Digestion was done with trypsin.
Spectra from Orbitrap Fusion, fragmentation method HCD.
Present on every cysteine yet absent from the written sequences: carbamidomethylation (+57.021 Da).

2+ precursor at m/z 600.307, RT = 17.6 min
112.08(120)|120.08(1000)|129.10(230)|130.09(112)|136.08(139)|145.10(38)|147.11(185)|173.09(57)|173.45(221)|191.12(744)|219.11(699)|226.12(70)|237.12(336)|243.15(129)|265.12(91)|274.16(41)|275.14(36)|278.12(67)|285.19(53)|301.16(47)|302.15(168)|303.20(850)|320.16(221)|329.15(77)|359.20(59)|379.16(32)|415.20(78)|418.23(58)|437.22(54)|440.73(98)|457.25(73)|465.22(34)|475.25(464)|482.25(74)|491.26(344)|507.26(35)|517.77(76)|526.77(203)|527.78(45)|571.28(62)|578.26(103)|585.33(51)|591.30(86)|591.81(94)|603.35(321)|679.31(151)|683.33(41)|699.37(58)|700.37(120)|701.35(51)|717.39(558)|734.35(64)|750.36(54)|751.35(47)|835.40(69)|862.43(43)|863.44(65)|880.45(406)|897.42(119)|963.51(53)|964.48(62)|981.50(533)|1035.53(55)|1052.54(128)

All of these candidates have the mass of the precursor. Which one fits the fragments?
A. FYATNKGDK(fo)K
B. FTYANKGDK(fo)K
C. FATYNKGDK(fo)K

It's C: FATYNKGDK(fo)K. Totals of matched b and y ions: 10 for A, 10 for B and 16 for C.

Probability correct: 90%
Explained peaks: imm F = 120.08, y1-H2O+ = 129.10, y1-NH3+ = 130.09, imm Y = 136.08, internal-AT-CO = 145.10, y1+ = 147.11, internal-AT = 173.09, a2+ = 191.12, b2+ = 219.11, internal-TY-CO = 237.12, internal-NK = 243.15, internal-TY = 265.12, internal-YN = 278.12, y2-H2O+ = 285.19, b3-H2O+ = 302.15, y2+ = 303.20, b3+ = 320.16, internal-GDK(fo) = 329.15, y6++ = 359.20, internal-TYN = 379.16, internal-NKGD = 415.20, y3+ = 418.23, y7++ = 440.73, y4-H2O+ = 457.25, b4-H2O+ = 465.22, y4+ = 475.25, y8-H2O++ = 482.25, y8++ = 491.26, internal-TYNK = 507.26, y9-H2O++ = 517.77, y9++ = 526.77, prec-H2O++ = 591.30, prec-H2O++ isotope = 591.81, y5+ = 603.35, y6-NH3+ = 700.37, y6+ = 717.39, y7-NH3+ = 863.44, y7+ = 880.45, b8+ = 897.42, y8-H2O+ = 963.51, y8-NH3+ = 964.48, y8+ = 981.50, y9+ = 1052.54